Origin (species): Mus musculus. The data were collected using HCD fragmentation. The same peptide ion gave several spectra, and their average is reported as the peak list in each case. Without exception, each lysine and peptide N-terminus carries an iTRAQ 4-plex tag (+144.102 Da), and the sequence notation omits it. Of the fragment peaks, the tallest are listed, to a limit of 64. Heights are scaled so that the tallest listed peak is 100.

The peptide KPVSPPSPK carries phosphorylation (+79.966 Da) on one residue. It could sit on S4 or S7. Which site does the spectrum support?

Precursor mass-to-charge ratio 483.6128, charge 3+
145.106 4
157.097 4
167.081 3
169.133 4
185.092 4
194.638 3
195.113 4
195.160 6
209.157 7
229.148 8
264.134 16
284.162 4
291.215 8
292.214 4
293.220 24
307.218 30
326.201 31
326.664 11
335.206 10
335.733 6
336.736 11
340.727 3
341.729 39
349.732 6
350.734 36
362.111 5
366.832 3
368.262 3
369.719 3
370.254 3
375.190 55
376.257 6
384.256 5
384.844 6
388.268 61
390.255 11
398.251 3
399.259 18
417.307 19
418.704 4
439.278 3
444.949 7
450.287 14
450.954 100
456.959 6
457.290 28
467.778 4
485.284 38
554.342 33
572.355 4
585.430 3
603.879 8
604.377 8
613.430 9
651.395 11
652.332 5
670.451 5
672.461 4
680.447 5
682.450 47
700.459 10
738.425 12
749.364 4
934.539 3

The modification is placed on S7, which gives KPVSPPS(ph)PK. Modification at S7 explains b4(2+) at 350.734, y5(2+) at 375.190 and b5(2+) at 399.259; modification at S4 does not.

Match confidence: high
Fragment annotation: 450.954 -> p-98(3+), 388.268 -> y2, 375.190 -> y5(2+), 682.450 -> b4-18, 341.729 -> b4-18(2+), 350.734 -> b4(2+), 554.342 -> y4-98, 326.201 -> y5-98(2+), 307.218 -> b3(2+), 457.290 -> y3-98, 417.307 -> b1, 399.259 -> b5(2+), 738.425 -> y6-98, 326.664 -> y4(2+), 651.395 -> y5-98, 390.255 -> b5-18(2+), 700.459 -> b4, 613.430 -> b3, 229.148 -> y3-98(2+), 291.215 -> y1, 209.157 -> b1(2+), 362.111 -> PPS(ph) internal, 185.092 -> SP internal, 672.461 -> a4, 195.113 -> PP internal, 418.704 -> y6(2+), 467.778 -> y8-98(2+), 284.162 -> PVS internal, 157.097 -> SP-28 internal, 145.106 -> whole tag, 439.278 -> b6-17(2+), 585.430 -> a3, 194.638 -> y2(2+), 167.081 -> SP-18 internal, 370.254 -> y2-18, 369.719 -> y6-98(2+)